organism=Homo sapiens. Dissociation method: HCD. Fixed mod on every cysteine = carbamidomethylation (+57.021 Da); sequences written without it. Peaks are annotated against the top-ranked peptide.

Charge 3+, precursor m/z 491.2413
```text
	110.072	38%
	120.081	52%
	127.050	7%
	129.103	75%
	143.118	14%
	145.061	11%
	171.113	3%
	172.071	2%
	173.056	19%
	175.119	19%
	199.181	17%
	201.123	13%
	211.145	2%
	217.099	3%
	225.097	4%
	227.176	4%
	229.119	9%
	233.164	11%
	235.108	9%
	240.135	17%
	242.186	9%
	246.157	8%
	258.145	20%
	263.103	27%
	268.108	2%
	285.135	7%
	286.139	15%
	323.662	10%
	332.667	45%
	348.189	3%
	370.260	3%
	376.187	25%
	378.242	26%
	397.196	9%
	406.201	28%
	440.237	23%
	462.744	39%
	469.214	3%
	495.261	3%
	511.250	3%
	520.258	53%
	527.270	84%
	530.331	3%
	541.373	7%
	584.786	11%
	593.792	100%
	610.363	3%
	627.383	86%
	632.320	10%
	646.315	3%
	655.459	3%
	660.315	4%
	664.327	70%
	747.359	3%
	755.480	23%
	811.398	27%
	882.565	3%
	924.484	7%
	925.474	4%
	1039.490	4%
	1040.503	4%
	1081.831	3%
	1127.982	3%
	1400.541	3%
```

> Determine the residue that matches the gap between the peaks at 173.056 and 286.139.
Observed 113.083, residue mass 113.084, matched to leucine or isoleucine (L/I).

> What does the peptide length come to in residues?
13 residues.

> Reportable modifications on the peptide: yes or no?
No, none.

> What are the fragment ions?
175.119 y1, 246.157 y2, 440.237 y4, 527.270 y5, 664.327 y6, 332.667 y6++, 811.398 y7, 406.201 y7++, 924.484 y8, 462.744 y8++, 520.258 y9++, 593.792 y10++, 173.056 b2, 286.139 b3, 646.315 y6-H2O, 323.662 y6-H2O++, 397.196 y7-H2O++, 511.250 y9-H2O++, 584.786 y10-H2O++, 145.061 a2, 258.145 a3, 143.118 internal GI-CO, 171.113 internal GI, 201.123 internal DL-CO, 225.097 internal HS, 229.119 internal DL, 235.108 internal FD-CO, 263.103 internal FD, 285.135 internal FH, 376.187 internal IFD, 110.072 immonium H, 120.081 immonium F

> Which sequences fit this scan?
DGIFDLFHSGHAR - secure

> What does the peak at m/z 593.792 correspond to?
The m/z 593.792 peak is y10++, meaning the last 10 residues (FDLFHSGHAR), charge 2+.

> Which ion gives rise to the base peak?
The identity of the m/z 593.792 peak is y10++: the last 10 residues (FDLFHSGHAR), charge 2+.

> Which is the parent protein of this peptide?
Choline-phosphate cytidylyltransferase A (PCYT1A, P49585), residues 82 to 94; it is shared, with other genes numbering 1.